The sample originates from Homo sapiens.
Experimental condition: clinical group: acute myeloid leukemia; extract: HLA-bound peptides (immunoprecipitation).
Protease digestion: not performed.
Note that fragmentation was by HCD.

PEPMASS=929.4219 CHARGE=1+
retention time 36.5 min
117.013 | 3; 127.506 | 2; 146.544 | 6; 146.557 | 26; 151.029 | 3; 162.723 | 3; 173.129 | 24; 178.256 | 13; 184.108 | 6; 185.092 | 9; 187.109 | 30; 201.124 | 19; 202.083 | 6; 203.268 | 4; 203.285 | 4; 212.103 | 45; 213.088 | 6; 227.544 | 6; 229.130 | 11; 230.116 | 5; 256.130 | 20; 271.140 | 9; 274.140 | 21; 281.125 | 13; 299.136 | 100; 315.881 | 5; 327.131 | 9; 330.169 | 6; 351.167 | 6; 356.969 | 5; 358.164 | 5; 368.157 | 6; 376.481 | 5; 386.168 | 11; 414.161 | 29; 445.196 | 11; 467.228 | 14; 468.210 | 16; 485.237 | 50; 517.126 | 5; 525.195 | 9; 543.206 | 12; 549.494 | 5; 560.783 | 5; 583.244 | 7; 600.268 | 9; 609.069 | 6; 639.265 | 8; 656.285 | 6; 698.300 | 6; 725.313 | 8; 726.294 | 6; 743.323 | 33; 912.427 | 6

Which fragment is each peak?
187.109 (y2+ +PA) | 274.140 (y3+ +S) | 485.237 (y5+ +PN) | 600.268 (y6+ +D) | 201.124 (b2+ +SI) | 330.169 (b3+ +E) | 445.196 (b4+ +D) | 656.285 (b6+ +PN) | 743.323 (b7+ +S) | 256.130 (y3-H2O+) | 467.228 (y5-H2O+) | 468.210 (y5-NH3+) | 583.244 (y6-NH3+) | 639.265 (b6-NH3+) | 725.313 (b7-H2O+) | 726.294 (b7-NH3+) | 173.129 (a2+) | 281.125 (internal PNS-H2O) | 299.136 (internal PNS) | 327.131 (internal DPN) | 358.164 (internal IED) | 414.161 (internal DPNS)

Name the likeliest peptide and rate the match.
SIEDPNSPA
Probability correct: 99%

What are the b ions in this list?
b2, b3, b4, b6 and b7.

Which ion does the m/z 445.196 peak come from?
The signal at m/z 445.196 is annotated b4+: the first 4 residues (SIED), charge 1+.

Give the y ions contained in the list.
y2, y3, y5 and y6.

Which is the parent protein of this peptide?
Protein Hook homolog 3 (HOOK3, Q86VS8), residues 232 to 240.